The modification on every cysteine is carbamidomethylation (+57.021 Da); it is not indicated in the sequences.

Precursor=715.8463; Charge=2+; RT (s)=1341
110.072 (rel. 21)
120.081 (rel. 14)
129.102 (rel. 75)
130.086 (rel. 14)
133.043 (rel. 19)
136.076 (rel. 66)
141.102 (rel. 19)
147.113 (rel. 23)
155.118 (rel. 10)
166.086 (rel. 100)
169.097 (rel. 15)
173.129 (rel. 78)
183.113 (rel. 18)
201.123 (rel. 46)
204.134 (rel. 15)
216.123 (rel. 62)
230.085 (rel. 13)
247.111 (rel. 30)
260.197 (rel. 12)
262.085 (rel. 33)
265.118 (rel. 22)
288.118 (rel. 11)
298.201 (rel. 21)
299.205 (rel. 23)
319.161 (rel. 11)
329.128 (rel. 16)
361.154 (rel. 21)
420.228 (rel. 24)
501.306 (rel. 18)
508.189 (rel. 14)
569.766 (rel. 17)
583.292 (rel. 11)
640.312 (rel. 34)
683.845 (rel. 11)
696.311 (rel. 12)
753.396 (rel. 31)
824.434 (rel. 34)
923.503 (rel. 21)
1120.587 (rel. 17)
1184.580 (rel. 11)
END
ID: VM[Oxidation]NM[Oxidation]VALGYCLK (confident)
Modifications: oxidation on M2 and oxidation on M4
Chemical formula: C61H103N15O18S3
Monoisotopic mass: 1429.6768 Da
Mass error: +0.9 ppm
Explained intensity: 46%
Bonds covered: 10 of 11
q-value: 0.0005
From protein: Pyruvate:ferredoxin oxidoreductase and related 2-oxoacid:ferredoxin oxidoreductases, gamma subunit (porG, B5Y9E1)
Position in protein: 127-138
Organism: Coprothermobacter proteolyticus
Precursor neutral mass: 1429.678 Da
Order taken from the database: V1-M2
What each peak is:
* 129.102 = y1-H2O
* 136.076 = Imm-Y
* 824.434 = y7
* 640.312 = y5
* 753.396 = y6
* 247.111 = b2
* 420.228 = y3
* 147.113 = y1
* 361.154 = b3
* 923.503 = y8
* 133.043 = Imm-C(cam)
* 183.113 = b2-CH4SO
* 1120.587 = y10-CH4SO
* 508.189 = b4
* 130.086 = y1-NH3
* 260.197 = y2
* 1184.580 = y10
* 583.292 = y4
* 683.845 = precursor-CH4SO^2

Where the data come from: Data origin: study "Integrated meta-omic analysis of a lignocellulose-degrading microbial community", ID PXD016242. Sample conditions: organism: SEM1b microbial consortium (Ruminiclostridium thermocellum, Coprothermobacter proteolyticus, Methanothermobacter thermautotrophicus and others); material: cells from culture; medium: spruce cellulose medium; time: 13 h. Proteolysis: trypsin. Fragment spectra were generated by HCD and measured on Q Exactive.